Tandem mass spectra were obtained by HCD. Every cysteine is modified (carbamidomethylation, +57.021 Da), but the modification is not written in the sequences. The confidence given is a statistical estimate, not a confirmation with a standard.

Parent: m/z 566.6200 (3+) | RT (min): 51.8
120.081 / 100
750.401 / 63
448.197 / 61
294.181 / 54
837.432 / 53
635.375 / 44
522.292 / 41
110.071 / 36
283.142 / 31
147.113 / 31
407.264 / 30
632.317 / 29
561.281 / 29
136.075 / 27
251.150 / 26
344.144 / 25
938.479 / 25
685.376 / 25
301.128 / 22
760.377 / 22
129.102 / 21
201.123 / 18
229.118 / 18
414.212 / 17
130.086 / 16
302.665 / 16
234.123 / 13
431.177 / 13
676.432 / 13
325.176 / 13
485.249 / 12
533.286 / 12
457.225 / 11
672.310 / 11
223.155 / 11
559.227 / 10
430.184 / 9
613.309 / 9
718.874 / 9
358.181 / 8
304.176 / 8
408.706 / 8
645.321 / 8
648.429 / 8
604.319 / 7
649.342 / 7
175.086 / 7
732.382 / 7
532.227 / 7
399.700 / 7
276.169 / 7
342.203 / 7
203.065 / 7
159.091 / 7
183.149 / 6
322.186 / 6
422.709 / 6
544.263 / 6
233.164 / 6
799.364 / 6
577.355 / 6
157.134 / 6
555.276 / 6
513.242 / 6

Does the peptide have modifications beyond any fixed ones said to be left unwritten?
The answer is no.

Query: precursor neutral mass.
From (m/z − 1.00728) × 3 we get 1696.838 Da.

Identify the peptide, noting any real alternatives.
FYHLAQTSDLDLFK [99%]

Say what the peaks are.
Imm-H (110.071), Imm-F (120.081), y1-H2O (129.102), y1-NH3 (130.086), Imm-Y (136.075), y1 (147.113), internal DL-CO (201.123), internal SD (203.065), internal HL-CO (223.155), internal DL (229.118), internal HL (251.150), y2-H2O (276.169), a2 (283.142), y2 (294.181), internal YH (301.128), internal HLA (322.186), internal LDL (342.203), internal DLD (344.144), y3 (407.264), internal YHL (414.212), b3-H2O (430.184), internal SDLD (431.177), b3 (448.197), internal DLDL (457.225), internal YHLA (485.249), y4 (522.292), a4 (533.286), b4 (561.281), a5 (604.319), b5 (632.317), y5 (635.375), a6 (732.382), y6 (750.401), b6 (760.377), y7 (837.432), y8 (938.479)

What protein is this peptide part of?
Protocadherin alpha-C2 (PCDHAC2, Q9Y5I4), residues 621 to 634.